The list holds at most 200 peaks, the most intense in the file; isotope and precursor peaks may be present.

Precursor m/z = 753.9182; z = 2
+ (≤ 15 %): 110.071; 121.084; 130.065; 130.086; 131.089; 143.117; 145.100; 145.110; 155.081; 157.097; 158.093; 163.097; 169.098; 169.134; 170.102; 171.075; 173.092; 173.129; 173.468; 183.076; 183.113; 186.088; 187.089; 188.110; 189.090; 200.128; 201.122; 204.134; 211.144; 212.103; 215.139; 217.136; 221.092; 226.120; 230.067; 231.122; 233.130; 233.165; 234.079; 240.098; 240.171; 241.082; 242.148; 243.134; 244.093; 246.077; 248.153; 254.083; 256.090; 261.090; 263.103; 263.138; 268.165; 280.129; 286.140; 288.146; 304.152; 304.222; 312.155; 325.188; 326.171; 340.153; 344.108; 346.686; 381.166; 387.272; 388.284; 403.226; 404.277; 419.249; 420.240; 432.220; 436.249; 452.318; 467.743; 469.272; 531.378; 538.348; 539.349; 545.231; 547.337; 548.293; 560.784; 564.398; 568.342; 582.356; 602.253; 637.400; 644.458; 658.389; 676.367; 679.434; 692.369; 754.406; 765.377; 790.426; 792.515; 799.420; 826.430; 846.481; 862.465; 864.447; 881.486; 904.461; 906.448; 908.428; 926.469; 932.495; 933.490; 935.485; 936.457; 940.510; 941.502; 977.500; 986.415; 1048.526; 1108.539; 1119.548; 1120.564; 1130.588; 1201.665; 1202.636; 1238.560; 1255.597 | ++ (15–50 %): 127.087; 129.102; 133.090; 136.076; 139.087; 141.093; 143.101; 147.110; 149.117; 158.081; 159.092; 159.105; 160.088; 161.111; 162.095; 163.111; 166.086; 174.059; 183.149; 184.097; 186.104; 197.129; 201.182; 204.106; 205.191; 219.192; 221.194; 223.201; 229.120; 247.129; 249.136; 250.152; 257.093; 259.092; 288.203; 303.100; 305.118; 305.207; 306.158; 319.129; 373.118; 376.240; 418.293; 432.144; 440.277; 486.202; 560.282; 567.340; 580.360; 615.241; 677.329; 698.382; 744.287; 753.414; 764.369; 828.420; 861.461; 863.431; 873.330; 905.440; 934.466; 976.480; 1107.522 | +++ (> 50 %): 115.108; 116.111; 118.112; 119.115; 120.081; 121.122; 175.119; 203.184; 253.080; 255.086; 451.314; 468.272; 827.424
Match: (+42.01)-MEEIGILVEK(+304.21)
Confidence: fairly confident
Modified residues: acetylation on the N-terminus and an iTRAQ 8-plex tag on K10; Theoretical neutral mass: 1505.8318 Da; Error: -6.6 ppm; Backbone bonds with an ion: 9 of 9; Protein's organism: Sus scrofa; Neutral mass: 1505.822 Da; Residues whose order the peaks leave open: none
Peak identities:
115.108: tag reporter
116.111: tag reporter
118.112: tag reporter
119.115: tag reporter
121.122: tag reporter
174.059: b1
303.100: b2
432.144: b3
451.314: y1
452.318: y1 M+1
538.348: y7(2+)
545.231: b4
580.360: y2
602.253: b5
658.389: y9-H2O(2+)
679.434: y3
792.515: y4

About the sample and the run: The sample was taken from Sus scrofa domesticus. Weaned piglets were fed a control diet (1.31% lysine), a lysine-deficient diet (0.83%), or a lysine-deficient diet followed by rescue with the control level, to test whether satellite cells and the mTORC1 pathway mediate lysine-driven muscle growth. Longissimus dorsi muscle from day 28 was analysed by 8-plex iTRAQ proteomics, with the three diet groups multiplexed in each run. Recorded for this sample: run type: fraction series; strain: Duroc x Landrace x Large White crossbred; material: longissimus dorsi skeletal muscle; multiplexed diets: control (1.31% lysine), lysine deficiency (0.83% lysine), lysine rescue, pooled reference; fraction: 10. Proteolytic enzyme: trypsin. MS2 spectra: HCD, acquired on Orbitrap Fusion.